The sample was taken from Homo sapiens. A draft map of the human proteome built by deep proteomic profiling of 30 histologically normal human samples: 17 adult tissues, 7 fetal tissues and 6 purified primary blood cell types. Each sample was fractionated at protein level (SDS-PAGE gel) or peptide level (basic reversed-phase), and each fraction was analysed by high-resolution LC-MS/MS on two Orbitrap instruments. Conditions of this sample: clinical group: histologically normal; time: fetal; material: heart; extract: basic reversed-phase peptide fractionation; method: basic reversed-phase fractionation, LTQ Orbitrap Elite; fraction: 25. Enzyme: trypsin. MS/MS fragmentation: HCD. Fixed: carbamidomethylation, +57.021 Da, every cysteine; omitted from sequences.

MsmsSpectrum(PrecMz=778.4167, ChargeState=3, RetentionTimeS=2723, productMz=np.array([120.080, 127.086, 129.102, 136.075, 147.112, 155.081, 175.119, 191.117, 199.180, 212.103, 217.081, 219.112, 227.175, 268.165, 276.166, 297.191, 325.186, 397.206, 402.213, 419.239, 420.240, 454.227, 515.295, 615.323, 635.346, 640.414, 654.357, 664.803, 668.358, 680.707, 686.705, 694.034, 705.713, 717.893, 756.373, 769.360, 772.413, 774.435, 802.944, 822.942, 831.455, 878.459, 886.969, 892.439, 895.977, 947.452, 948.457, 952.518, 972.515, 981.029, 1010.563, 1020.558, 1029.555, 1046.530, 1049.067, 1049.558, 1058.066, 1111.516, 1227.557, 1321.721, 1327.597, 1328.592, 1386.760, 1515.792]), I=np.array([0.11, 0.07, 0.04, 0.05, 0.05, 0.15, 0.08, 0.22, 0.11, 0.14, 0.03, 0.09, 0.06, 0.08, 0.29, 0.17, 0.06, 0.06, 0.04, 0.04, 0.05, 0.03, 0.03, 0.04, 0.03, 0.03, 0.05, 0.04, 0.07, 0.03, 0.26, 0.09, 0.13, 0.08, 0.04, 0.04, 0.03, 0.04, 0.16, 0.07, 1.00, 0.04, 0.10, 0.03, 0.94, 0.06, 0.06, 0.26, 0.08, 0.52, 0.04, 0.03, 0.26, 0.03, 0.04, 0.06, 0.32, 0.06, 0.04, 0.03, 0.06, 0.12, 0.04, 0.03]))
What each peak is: immonium F (120.080), GP-CO internal (127.086), GP internal (155.081), y1 (175.119), a2 (191.117), GPG internal (212.103), b2 (219.112), PGL internal (268.165), y2 (276.166), GPGL internal (325.186), PGLE internal (397.206), PGLEG internal (454.227), y11^2 (668.358), y19^3 (686.705), y20^3 (705.713), y12^2 (717.893), precursor-H2O^3 (772.413), y13^2 (774.435), y14^2 (802.944), y15-NH3^2 (822.942), y15^2 (831.455), y16-H2O^2 (886.969), y16^2 (895.977), y17^2 (952.518), y18-NH3^2 (972.515), y18^2 (981.029), y19-H2O^2 (1020.558), y20-H2O^2 (1049.067), y20-NH3^2 (1049.558), y20^2 (1058.066)
Best match: AFGPGLEGGLVNKANRFTVETR
Probability correct: 99%
Other candidates: none
Calculated monoisotopic mass: 2332.2288 Da; Backbone bonds with an ion: 12 of 21; Species: Homo sapiens; Precursor neutral mass: 2332.228 Da